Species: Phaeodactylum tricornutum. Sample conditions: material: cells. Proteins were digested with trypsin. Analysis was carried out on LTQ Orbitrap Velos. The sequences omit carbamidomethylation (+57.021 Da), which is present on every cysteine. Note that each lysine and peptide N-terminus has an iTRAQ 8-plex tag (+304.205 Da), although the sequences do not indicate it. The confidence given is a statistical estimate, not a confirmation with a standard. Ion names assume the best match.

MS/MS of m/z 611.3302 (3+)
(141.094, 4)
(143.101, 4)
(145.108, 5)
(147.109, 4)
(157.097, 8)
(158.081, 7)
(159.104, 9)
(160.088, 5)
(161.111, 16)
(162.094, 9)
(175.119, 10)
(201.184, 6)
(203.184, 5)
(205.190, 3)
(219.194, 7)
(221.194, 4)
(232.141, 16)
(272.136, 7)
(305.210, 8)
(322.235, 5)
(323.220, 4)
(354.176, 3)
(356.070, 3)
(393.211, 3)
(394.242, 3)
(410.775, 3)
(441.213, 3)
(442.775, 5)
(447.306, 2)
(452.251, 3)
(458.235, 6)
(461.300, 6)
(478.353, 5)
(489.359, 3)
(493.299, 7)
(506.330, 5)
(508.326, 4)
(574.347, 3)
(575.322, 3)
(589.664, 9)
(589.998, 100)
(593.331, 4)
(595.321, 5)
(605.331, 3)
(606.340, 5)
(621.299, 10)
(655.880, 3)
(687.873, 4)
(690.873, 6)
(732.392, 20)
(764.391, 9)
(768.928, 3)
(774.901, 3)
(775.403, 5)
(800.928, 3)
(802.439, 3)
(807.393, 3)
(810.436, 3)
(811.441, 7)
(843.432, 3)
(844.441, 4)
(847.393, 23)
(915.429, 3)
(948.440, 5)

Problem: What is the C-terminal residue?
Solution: R, arginine.

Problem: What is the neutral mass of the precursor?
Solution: Take the m/z, subtract 1.00728, multiply what remains by 3, and you get 1830.969 Da.

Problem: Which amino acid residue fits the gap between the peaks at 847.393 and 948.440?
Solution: The gap amounts to 101.047; the matching residue is threonine (T) at residue mass 101.048.

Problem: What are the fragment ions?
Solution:
175.119 y1+ +R
232.141 y2+ +G
458.235 y4+ +PE
621.299 y5+ +Y
847.393 y7+ +PE
948.440 y8+ +T
690.873 y9++ +K
452.251 b1+ +M[Oxidation]
442.775 b2++ +K
493.299 b3++ +T
606.340 b5++ +PE
687.873 b6++ +Y
800.928 b8++ +PE
441.213 y4-NH3+
589.998 precursor-CH4SO+++
605.331 precursor-H2O+++
305.210 whole tag

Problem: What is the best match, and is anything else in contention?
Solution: M[Oxidation]KTPEYPEGR
Certainty: 99%
Other contenders: n/a

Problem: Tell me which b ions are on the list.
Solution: b1, b2, b3, b5, b6 and b8.